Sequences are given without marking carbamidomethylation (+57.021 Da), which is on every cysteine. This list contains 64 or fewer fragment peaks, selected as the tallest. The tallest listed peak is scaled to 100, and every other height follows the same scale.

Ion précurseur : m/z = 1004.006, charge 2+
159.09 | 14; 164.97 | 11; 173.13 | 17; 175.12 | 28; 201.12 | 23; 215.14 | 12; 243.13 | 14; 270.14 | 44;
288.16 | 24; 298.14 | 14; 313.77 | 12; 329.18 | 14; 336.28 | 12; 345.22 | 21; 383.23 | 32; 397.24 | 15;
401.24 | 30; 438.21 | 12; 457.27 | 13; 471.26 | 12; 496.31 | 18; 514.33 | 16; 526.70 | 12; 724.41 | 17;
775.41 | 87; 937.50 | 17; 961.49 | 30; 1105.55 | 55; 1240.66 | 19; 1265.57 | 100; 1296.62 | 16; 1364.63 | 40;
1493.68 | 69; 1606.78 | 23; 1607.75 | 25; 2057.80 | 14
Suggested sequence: SVTLLEVCGSWPEGFGLR - 0.99
Mods: only the fixed ones | Formula: C90H139N23O27S | Taxon: Homo sapiens | Measured neutral mass: 2005.997 Da | Order taken from the database: S1-T3, G9-S10, P12-F15, G16-L17
Fragment assignments: 159.09 imm W, 173.13 VT-28 internal, 175.12 y1, 201.12 VT internal, 215.14 TL internal, 243.13 LE internal, 270.14 b3-18, 288.16 b3, 345.22 y3, 383.23 b4-18, 401.24 b4, 457.27 TLLE internal, 496.31 b5-18, 514.33 b5, 724.41 b7-18, 775.41 y7, 961.49 y8, 1105.55 y10, 1265.57 y11, 1364.63 y12, 1493.68 y13, 1606.78 y14

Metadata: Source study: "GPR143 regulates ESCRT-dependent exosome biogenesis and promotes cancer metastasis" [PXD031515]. The sample derives from Homo sapiens. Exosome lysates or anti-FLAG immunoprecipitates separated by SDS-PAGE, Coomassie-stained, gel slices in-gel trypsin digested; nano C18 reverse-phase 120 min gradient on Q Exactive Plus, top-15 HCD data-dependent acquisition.